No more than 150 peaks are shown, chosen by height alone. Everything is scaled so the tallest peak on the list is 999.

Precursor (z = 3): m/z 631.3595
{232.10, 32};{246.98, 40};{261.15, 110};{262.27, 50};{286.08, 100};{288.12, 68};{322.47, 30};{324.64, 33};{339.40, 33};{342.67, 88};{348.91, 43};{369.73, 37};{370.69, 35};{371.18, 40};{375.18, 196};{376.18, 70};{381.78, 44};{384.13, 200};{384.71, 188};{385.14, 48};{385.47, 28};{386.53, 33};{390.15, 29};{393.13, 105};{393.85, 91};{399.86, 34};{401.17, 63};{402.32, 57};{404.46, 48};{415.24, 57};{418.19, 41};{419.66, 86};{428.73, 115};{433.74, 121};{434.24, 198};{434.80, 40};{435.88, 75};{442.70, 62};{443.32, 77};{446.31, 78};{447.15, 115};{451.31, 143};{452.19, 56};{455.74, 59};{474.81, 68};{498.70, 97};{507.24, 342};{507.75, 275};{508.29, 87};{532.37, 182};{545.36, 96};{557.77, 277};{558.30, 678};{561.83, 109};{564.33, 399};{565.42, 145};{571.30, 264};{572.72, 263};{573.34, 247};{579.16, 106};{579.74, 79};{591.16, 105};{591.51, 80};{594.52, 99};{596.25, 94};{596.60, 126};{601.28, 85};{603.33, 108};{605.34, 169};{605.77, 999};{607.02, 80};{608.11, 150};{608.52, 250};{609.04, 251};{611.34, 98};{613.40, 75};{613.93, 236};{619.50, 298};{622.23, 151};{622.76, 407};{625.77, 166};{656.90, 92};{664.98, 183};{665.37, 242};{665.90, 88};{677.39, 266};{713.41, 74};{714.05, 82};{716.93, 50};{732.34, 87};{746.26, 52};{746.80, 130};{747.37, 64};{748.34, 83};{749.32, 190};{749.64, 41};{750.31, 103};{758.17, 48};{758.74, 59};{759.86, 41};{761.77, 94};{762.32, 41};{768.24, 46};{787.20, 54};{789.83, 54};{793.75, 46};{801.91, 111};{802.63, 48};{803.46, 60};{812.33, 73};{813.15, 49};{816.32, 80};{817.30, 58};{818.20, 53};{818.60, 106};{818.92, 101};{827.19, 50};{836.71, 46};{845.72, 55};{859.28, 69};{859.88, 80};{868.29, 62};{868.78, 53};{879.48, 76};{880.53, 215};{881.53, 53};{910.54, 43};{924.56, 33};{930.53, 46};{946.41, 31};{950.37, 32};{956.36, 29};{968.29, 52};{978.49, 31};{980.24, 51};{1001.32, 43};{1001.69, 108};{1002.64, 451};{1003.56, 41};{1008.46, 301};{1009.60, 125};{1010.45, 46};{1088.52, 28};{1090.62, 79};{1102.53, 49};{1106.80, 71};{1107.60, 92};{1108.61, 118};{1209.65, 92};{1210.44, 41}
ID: (+304.21)-EHLTVEMALYLLR
Confidence: 0.99
Mods: a TMTpro tag on the N-terminus
Molecular formula: C80[13C]7H143N19[15N]2O23S
Intensity explained: 21%
Measured neutral mass: 1891.057 Da
Residues whose order the peaks leave open: L12-R13
Fragment matches:
288.12: y2 +LR
401.17: y3 +L
564.33: y4 +Y
677.39: y5 +L
375.18: y6^2 +A
879.48: y7 +M
1008.46: y8 +E
1107.60: y9 +V
605.34: y10^2 +T
434.24: b1 +(+304.21)-E
571.30: b2 +H
342.67: b3^2 +L
507.24: b6^2 +TVE
572.72: b7^2 +M
608.52: b8^2 +A
664.98: b9^2 +L
565.42: y4 M+1
1009.60: y8 M+1

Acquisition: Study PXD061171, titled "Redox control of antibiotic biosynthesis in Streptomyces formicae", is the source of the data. The material is from Streptomyces formicae. Conditions of this sample: material: whole-cell biomass; medium: SFM agar; time: 5 days growth. Enzymatic digestion was performed using trypsin. Mass spectrometer: Orbitrap Eclipse. Fragmentation method: CID. Expect fragment mass errors of up to 0.5 m/z.